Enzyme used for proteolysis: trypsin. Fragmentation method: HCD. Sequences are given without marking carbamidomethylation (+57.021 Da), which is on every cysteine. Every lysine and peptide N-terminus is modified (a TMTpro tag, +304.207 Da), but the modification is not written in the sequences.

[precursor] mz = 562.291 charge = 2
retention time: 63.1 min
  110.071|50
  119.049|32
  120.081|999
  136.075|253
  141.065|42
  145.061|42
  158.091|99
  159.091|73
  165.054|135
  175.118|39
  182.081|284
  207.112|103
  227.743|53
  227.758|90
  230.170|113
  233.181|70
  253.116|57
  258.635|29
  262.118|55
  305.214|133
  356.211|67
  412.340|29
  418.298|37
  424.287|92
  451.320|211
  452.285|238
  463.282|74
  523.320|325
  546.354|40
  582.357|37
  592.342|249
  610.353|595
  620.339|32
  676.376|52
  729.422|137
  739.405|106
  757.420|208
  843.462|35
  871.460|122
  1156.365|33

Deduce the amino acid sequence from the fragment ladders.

Precursor at m/z 562.291 and 2+, hence neutral mass 1122.567 Da.

b series, N-terminal residue first, counted from a proton (1.007):
b1 452.285: +451.278 = F with the terminal +304.21
b2 523.320: +71.035 = A
b3 610.353: +87.033 = S
b4 757.420: +147.067 = F
b5 871.460: +114.040 = N
Going from the last b ion to the whole peptide (MH+ minus water): 234.10 = possibly A + Y, or F + S, or H + P

Partial sequence: FASFN[234.10 Da].

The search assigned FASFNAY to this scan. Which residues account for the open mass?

AY weighs 234.100, for the gap of 234.10.
Whole peptide: calculated 1122.567 Da, measured 1122.567.

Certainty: 0.99
Peak labels:
imm(F)	120.081
imm(Y)	136.075
y1	182.081
y2	253.116
internal-FN	262.118
intact tag	305.214
a1	424.287
b1	452.285
b2	523.320
a3	582.357
b3-H2O	592.342
b3	610.353
a4	729.422
b4-H2O	739.405
b4	757.420
b5	871.460